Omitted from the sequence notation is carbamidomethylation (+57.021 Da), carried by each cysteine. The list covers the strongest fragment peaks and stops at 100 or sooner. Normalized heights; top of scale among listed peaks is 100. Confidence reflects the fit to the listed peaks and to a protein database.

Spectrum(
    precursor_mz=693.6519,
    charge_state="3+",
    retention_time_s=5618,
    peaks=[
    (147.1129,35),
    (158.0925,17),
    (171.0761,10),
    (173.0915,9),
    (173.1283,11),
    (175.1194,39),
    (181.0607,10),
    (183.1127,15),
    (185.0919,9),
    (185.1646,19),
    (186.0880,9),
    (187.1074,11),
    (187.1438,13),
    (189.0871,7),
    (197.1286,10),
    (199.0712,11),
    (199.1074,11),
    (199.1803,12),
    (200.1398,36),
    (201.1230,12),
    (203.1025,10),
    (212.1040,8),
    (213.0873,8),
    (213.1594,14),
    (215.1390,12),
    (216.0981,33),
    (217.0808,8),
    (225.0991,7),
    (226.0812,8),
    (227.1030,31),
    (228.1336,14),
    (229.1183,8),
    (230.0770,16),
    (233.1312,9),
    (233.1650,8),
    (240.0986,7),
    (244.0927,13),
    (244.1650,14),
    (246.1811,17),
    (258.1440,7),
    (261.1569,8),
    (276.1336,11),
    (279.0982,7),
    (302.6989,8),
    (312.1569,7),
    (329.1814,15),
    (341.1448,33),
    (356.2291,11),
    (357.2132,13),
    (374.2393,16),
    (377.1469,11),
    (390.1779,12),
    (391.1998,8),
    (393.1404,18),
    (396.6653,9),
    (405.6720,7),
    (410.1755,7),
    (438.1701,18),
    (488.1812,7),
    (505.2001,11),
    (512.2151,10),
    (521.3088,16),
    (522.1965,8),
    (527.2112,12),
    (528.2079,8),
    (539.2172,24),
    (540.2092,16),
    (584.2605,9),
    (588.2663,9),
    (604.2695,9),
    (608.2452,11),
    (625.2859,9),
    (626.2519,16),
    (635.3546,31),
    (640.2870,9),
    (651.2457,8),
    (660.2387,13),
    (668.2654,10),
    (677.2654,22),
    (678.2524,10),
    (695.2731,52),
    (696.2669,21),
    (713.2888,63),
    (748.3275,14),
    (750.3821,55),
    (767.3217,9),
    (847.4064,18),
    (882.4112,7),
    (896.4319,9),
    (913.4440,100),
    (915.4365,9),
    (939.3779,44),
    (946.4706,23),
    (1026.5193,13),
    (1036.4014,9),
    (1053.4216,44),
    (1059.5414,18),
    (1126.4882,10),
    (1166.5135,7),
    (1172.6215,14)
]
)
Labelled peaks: y1 = 147.1129, y2 = 246.1811, y3 = 374.2393, y4 = 521.3088, y4^2 = 261.1569, y5 = 635.3546, y6 = 750.3821, y7 = 913.4440, y8 = 1026.5193, b2 = 186.0880, b4 = 438.1701, b5 = 539.2172, b6 = 626.2519, b7 = 713.2888, b8^2 = 405.6720, b9 = 939.3779, b10 = 1053.4216, b10^2 = 527.2112, b11 = 1166.5135, y3-H2O = 356.2291, y3-NH3 = 357.2132, y7-NH3 = 896.4319, b5-NH3 = 522.1965, b6-H2O = 608.2452, b7-H2O = 695.2731, b7-NH3 = 696.2669, b8-H2O^2 = 396.6653, b10-NH3 = 1036.4014, a2 = 158.0925, a4 = 410.1755, TS-H2O internal = 171.0761, SP internal = 185.0919, TS internal = 189.0871, PE-CO internal = 199.1074, NI-CO internal = 200.1398, EN-CO internal = 216.0981, EN-H2O internal = 226.0812, PE internal = 227.1030, NI internal = 228.1336, DN internal = 230.0770, EN internal = 244.0927, FQ internal = 276.1336, YD internal = 279.0982, PEN internal = 341.1448, DNF internal = 377.1469, NFQ internal = 390.1779, NIY internal = 391.1998, YDN internal = 393.1404, DNFQ internal = 505.2001, YDNF internal = 540.2092
Suggested sequence: NADHTSSPENIYDNFQVK 0.99
Mods: none
Mass error: -0.1 ppm
From protein: ABC transporter ced-7 (ced-7, P34358)
Residues: 46-63
Protein's organism: Caenorhabditis elegans
Neutral mass: 2077.934 Da
Stretches of unproven order: N1-A2, D3-H4

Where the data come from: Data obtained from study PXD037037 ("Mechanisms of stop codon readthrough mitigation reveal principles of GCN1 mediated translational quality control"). The study covers Caenorhabditis elegans and Homo sapiens. Protease: trypsin. Instrument and fragmentation method: Q Exactive HF, HCD.